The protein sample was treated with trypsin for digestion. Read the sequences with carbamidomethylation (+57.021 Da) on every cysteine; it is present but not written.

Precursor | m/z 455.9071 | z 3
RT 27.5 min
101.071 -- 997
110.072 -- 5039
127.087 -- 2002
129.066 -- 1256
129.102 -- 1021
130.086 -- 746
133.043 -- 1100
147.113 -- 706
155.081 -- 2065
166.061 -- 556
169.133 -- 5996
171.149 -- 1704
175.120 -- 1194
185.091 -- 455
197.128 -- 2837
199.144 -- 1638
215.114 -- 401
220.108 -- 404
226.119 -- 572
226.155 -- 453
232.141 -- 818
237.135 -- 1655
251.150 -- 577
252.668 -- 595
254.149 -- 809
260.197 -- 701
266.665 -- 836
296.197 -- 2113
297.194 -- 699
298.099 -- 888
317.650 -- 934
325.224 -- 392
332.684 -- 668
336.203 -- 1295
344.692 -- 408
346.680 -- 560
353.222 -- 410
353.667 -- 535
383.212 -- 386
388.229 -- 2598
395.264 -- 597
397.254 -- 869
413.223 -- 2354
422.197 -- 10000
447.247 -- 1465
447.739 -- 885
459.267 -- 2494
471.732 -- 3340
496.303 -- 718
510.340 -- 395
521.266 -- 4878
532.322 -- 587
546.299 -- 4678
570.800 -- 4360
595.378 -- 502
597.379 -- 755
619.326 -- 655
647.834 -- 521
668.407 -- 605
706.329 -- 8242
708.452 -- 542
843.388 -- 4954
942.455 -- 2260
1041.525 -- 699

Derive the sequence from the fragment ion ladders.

With m/z 455.9071 and charge 3+, the precursor has a neutral mass of 1364.699 Da.

Beginning at water plus a proton (19.018), read the y ions from the C-terminus:
y1 175.120: +156.102 = R
y2 232.141: +57.021 = G
y 388.229: +156.088 = a gap that fits R, or G + V (order open)
y 459.267: +71.038 = A
y 546.299: +87.032 = S
y 706.329: +160.030 = C(+57.02)
y 843.388: +137.059 = H
y 942.455: +99.067 = V
y 1041.525: +99.070 = V
Step from the last y ion to MH+: 324.18 = an unresolved gap

b series, N-terminal end first, starting from the mass of a proton (1.007):
b 129.066: +128.059 = a gap that fits Q, or A + G (order open)
b 226.119: +97.053 = P

Joining the ladders at b 226.119 and y 1041.525: 99.07 = V

These steps get as far as [128.059 Da]PVVVHCSA[156.088 Da]GR, leaving the gaps open.

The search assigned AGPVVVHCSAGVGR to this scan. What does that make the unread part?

The gap of 128.059 is AG, calculated 128.059.
The gap of 156.088 is GV, calculated 156.090.
Whole peptide: calculated 1364.698 Da, measured 1364.699.

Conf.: near certain, 99%
Matched peaks:
  101.071 a2+
  110.072 imm H
  127.087 int. GP-CO
  129.066 b2+
  133.043 imm C(cam)
  155.081 int. GP
  169.133 int. PV-CO
  171.149 int. VV-CO
  175.120 y1+
  197.128 int. PV
  199.144 int. VV
  215.114 y2-NH3+
  226.119 b3+
  232.141 y2+
  237.135 int. VH
  254.149 int. GPV
  296.197 int. PVV
  298.099 int. HC
  336.203 int. VVH
  353.667 y7++
  388.229 y4+
  395.264 int. PVVV
  413.223 y12+++
  422.197 y8++
  459.267 y5+
  471.732 y9++
  521.266 y10++
  532.322 int. PVVVH
  546.299 y6+
  570.800 y11++
  619.326 y12++
  647.834 y13++
  706.329 y7+
  843.388 y8+
  942.455 y9+
  1041.525 y10+